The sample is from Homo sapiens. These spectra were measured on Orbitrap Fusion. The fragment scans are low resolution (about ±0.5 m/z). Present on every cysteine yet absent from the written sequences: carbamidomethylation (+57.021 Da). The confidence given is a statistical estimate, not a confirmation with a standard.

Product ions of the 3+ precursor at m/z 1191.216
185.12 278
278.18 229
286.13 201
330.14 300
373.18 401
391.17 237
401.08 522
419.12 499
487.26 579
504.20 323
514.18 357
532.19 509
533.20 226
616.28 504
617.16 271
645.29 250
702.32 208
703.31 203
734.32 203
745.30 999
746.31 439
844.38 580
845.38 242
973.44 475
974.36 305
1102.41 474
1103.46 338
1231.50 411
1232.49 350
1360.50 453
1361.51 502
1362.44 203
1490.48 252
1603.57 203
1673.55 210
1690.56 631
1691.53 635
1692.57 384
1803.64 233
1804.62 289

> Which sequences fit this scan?
SDSEIIGYALDTLYNIISNEEEEEVEENSTR[+10.0083] 0.99

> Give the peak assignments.
y(6) at 745.30 | y(14) isotope at 1691.53 | y(14) at 1690.56 | y(7) at 844.38 | y(4) at 487.26 | b(4)-H2O at 401.08 | b(5) at 532.19 | y(5) at 616.28 | b(4) at 419.12 | y(8) at 973.44 | y(9) at 1102.41 | y(11) at 1360.50 | y(6) isotope at 746.31 | y(10) at 1231.50 | y(3) at 373.18 | b(5)-H2O at 514.18 | y(10) isotope at 1232.49 | y(9) isotope at 1103.46 | a(5) at 504.20 | y(8) isotope at 974.36 | y(15) isotope at 1804.62 | y(1) at 185.12 | y(5) isotope at 617.16 | b(6) at 645.29 | y(7) isotope at 845.38 | a(4) at 391.17 | y(15) at 1803.64 | b(5) isotope at 533.20 | y(14)-NH3 at 1673.55 | b(7) at 702.32 | y(13) at 1603.57 | y(2) at 286.13